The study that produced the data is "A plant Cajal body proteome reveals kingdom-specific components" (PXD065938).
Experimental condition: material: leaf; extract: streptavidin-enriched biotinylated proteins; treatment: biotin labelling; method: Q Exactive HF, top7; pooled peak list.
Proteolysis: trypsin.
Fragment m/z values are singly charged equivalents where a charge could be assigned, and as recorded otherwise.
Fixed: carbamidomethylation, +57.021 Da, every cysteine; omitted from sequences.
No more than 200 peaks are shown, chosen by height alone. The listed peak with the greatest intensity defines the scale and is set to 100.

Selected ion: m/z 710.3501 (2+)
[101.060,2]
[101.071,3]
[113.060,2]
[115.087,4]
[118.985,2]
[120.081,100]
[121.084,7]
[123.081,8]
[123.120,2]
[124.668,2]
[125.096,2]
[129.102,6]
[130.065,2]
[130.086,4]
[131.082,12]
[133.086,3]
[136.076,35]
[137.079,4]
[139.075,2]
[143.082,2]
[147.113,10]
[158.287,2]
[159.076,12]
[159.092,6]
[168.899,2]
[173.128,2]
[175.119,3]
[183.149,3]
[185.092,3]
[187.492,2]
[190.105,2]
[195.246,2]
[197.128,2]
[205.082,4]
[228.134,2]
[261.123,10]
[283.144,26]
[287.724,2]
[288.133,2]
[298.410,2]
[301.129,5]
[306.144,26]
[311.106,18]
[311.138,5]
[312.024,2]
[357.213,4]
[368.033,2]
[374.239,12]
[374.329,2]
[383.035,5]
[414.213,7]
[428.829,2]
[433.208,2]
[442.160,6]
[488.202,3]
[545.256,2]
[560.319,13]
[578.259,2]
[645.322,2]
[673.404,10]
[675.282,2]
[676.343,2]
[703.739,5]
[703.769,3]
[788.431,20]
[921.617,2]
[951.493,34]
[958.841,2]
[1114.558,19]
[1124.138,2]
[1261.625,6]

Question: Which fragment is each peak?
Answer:
  120.081 immonium F
  121.084 immonium F isotope
  129.102 y1-H2O
  130.086 y1-NH3
  131.082 a2
  136.076 immonium Y
  137.079 immonium Y isotope
  147.113 y1
  159.076 b2
  159.092 immonium W
  228.134 internal-NI
  283.144 internal-FY-CO
  288.133 b3-H2O
  301.129 internal-WN
  306.144 b3
  311.138 internal-FY
  357.213 y3-NH3
  374.239 y3
  414.213 internal-IWN
  442.160 internal-YYD
  560.319 y4
  578.259 internal-YDIW
  673.404 y5
  788.431 y6
  951.493 y7
  1114.558 y8
  1261.625 y9

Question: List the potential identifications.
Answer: SAFYYDIWNIK, 0.99

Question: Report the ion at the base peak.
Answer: m/z 120.081 is labelled immonium F, which refers to the immonium ion of phenylalanine.

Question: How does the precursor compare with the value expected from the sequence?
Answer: The mass error is -1.0 ppm, as the calculated m/z is 710.3508.

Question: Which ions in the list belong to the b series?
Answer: b2 and b3.

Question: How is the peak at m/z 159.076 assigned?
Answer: The peak at m/z 159.076 comes from b2, that is, the first 2 residues (SA), charge 1+.